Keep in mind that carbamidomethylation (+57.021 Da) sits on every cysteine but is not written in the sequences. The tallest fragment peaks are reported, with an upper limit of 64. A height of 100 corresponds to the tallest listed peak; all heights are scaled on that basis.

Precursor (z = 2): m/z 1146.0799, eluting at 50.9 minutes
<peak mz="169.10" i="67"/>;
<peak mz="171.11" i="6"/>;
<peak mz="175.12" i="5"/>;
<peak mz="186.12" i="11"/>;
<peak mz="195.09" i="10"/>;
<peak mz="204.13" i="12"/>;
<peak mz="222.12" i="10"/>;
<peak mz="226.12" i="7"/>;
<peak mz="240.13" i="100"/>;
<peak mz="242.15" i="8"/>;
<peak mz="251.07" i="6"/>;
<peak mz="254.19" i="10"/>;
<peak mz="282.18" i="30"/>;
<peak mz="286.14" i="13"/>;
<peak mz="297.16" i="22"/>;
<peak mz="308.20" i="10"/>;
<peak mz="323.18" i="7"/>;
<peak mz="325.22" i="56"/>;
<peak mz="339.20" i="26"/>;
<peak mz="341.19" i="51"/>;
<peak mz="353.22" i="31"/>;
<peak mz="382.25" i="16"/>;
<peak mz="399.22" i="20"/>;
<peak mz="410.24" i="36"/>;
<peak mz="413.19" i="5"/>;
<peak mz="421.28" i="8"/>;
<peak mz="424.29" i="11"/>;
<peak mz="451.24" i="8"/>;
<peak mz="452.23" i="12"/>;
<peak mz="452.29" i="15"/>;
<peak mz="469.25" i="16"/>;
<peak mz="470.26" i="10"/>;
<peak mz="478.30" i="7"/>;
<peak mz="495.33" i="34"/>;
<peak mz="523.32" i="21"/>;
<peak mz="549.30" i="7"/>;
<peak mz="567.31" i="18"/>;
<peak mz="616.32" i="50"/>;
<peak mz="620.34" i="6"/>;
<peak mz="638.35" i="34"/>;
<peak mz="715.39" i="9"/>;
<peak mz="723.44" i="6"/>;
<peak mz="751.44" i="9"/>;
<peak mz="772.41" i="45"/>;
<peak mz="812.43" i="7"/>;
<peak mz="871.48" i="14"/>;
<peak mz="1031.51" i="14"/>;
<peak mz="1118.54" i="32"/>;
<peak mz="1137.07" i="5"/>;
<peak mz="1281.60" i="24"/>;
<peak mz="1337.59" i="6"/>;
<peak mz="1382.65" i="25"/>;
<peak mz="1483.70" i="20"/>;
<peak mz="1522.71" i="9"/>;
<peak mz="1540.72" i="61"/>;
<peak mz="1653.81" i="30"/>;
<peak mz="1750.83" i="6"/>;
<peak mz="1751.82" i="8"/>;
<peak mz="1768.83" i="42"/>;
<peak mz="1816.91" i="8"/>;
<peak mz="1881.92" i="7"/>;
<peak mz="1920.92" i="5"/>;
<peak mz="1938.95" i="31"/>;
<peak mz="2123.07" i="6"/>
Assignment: APAIGIDLGTTYSCVGVFQHGK - 99%
Mods: only the fixed ones
Calculated monoisotopic mass: 2290.1416 Da
Backbone bonds with an ion: 19 of 21
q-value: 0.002
Neutral mass: 2290.145 Da
Order not fixed by the main ion series: A1-P2, G21-K22
Assignments:
* 204.13 = y2
* 341.19 = y3
* 469.25 = y4
* 616.32 = y5
* 715.39 = y6
* 772.41 = y7
* 871.48 = y8
* 1031.51 = y9
* 1118.54 = y10
* 1281.60 = y11
* 1382.65 = y12
* 1483.70 = y13
* 1540.72 = y14
* 1653.81 = y15
* 1768.83 = y16
* 1881.92 = y17
* 1938.95 = y18
* 2123.07 = y20
* 169.10 = b2
* 240.13 = b3
* 353.22 = b4
* 410.24 = b5
* 523.32 = b6
* 638.35 = b7
* 751.44 = b8
* 186.12 = y2-H2O
* 323.18 = y3-H2O
* 451.24 = y4-H2O
* 452.23 = y4-NH3
* 1522.71 = y14-H2O
* 1750.83 = y16-H2O
* 1751.82 = y16-NH3
* 1920.92 = y18-H2O
* 222.12 = b3-H2O
* 620.34 = b7-H2O
* 325.22 = a4
* 382.25 = a5
* 495.33 = a6
* 723.44 = a8
* 1137.07 = parent-H2O++
* 171.11 = internal IG
* 195.09 = internal HG
* 242.15 = internal AIG
* 282.18 = internal PAI
* 286.14 = internal GID
* 339.20 = internal PAIG
* 399.22 = internal IGID
* 413.19 = internal FQH
* 452.29 = internal PAIGI
* 567.31 = internal PAIGID

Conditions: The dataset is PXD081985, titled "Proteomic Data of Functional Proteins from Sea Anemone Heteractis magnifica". Digestion of the proteins employed trypsin. MS/MS on Q Exactive, fragmentation by HCD.